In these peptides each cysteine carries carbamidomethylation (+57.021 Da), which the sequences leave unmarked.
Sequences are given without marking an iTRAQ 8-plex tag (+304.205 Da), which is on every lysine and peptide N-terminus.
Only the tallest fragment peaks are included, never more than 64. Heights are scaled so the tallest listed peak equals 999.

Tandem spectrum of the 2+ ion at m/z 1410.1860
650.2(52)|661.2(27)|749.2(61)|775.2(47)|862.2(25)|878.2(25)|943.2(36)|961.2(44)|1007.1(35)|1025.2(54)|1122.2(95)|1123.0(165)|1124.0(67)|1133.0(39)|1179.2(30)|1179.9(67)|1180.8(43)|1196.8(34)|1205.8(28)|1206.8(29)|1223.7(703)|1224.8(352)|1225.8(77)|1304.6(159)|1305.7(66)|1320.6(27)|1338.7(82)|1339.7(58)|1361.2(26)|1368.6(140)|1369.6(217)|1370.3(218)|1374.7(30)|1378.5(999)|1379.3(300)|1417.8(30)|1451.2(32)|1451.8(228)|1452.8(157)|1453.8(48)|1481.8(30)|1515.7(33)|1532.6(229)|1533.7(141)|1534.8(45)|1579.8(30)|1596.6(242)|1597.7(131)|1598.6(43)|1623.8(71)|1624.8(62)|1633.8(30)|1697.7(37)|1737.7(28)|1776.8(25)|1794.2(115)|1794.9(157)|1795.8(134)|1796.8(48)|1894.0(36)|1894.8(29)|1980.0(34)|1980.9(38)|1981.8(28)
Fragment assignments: 1223.7 y10, 1338.7 y11 +D, 1451.8 y12 +I, 1623.8 y14 +GD, 1894.0 y17 +VGN, 1196.8 b8, 1368.6 b10 +GD, 1481.8 b11 +I, 1596.6 b12 +D, 1697.7 b13 +T, 1206.8 y10-NH3, 1320.6 y11-H2O, 1579.8 b12-NH3, 1794.9 y16 or b14, 1224.8 y10 iso1, 1339.7 y11 iso1, 1452.8 y12 iso1, 1597.7 b12 iso1, 1624.8 y14 iso1, 1894.8 y17 iso1
Proposed peptide: M(+15.99)CINSVGNGDIDTPFEVSQFLR
Estimated confidence: near certain
Mods: oxidation on M1 | Calculated mass: 2818.3573 Da | Error: +0.1 ppm | Matched intensity: 39% | Cleavages seen: 6 of 21 | From protein: Translin-associated protein X (Tsnax, Q9JHB5) | Location: 201-222 | Stretches of unproven order: M1-S5, V6-N8, G9-D10, P14-R22

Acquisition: The sample was obtained from Rattus rattus. Sample details: material: INS-1E insulinoma cells; strain: INS-1E. The proteins underwent trypsin digestion. Spectra were recorded on LTQ Orbitrap Velos using CID fragmentation. Fragment tolerance: 0.5 m/z.